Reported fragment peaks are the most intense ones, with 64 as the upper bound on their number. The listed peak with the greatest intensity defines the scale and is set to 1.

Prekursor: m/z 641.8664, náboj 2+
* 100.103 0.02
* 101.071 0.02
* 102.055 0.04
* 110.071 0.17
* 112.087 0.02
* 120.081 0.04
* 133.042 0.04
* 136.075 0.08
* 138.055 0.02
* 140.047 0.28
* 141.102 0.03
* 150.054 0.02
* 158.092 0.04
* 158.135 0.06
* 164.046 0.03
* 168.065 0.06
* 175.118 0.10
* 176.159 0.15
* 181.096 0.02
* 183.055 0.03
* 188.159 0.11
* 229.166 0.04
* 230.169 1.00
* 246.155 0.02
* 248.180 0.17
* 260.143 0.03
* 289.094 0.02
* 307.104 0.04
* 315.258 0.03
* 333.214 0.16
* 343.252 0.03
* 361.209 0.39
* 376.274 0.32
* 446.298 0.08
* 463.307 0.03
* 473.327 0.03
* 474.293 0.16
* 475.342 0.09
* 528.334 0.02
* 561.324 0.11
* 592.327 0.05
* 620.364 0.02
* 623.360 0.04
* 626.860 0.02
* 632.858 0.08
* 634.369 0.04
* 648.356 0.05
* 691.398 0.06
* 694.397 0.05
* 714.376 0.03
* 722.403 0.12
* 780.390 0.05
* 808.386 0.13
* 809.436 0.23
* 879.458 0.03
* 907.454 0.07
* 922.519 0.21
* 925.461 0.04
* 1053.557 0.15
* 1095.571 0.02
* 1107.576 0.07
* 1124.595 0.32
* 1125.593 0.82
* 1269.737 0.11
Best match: (+229.16)-MISSC(+57.02)VK(+229.16) - near certain
Theoretical neutral mass: 1281.7191 Da
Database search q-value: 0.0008
Source protein: Syntaxin binding protein 1 (NEMVEDRAFT_v1g98056, A7RYS1)
Organism: Nematostella vectensis
Measured neutral mass: 1281.718 Da
Order taken from the database: none
What each peak is:
* 100.103 0.02 (?)
* 101.071 0.02 (?)
* 102.055 0.04 (?)
* 110.071 0.17 (?)
* 112.087 0.02 (?)
* 120.081 0.04 (?)
* 133.042 0.04 (imm. C(cam))
* 136.075 0.08 (?)
* 138.055 0.02 (?)
* 140.047 0.28 (?)
* 141.102 0.03 (?)
* 150.054 0.02 (?)
* 158.092 0.04 (?)
* 158.135 0.06 (?)
* 164.046 0.03 (?)
* 168.065 0.06 (?)
* 175.118 0.10 (?)
* 176.159 0.15 (?)
* 181.096 0.02 (?)
* 183.055 0.03 (?)
* 188.159 0.11 (?)
* 229.166 0.04 (?)
* 230.169 1.00 (intact tag)
* 246.155 0.02 (?)
* 248.180 0.17 (?)
* 260.143 0.03 (?)
* 289.094 0.02 (?)
* 307.104 0.04 (?)
* 315.258 0.03 (?)
* 333.214 0.16 (a1)
* 343.252 0.03 (?)
* 361.209 0.39 (b1)
* 376.274 0.32 (y1)
* 446.298 0.08 (a2)
* 463.307 0.03 (?)
* 473.327 0.03 (?)
* 474.293 0.16 (b2)
* 475.342 0.09 (y2)
* 528.334 0.02 (?)
* 561.324 0.11 (b3)
* 592.327 0.05 (?)
* 620.364 0.02 (a4)
* 623.360 0.04 (?)
* 626.860 0.02 (?)
* 632.858 0.08 (parent-H2O 2+)
* 634.369 0.04 (?)
* 648.356 0.05 (b4)
* 691.398 0.06 (?)
* 694.397 0.05 (?)
* 714.376 0.03 (?)
* 722.403 0.12 (y4)
* 780.390 0.05 (a5)
* 808.386 0.13 (b5)
* 809.436 0.23 (y5)
* 879.458 0.03 (a6)
* 907.454 0.07 (b6)
* 922.519 0.21 (y6)
* 925.461 0.04 (?)
* 1053.557 0.15 (?)
* 1095.571 0.02 (?)
* 1107.576 0.07 (?)
* 1124.595 0.32 (?)
* 1125.593 0.82 (?)
* 1269.737 0.11 (?)

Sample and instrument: Sample: Nematostella vectensis. Sample conditions: material: decellularized mesoglea (extracellular matrix). Enzymatic digestion was performed using trypsin. The instrument used was Q Exactive.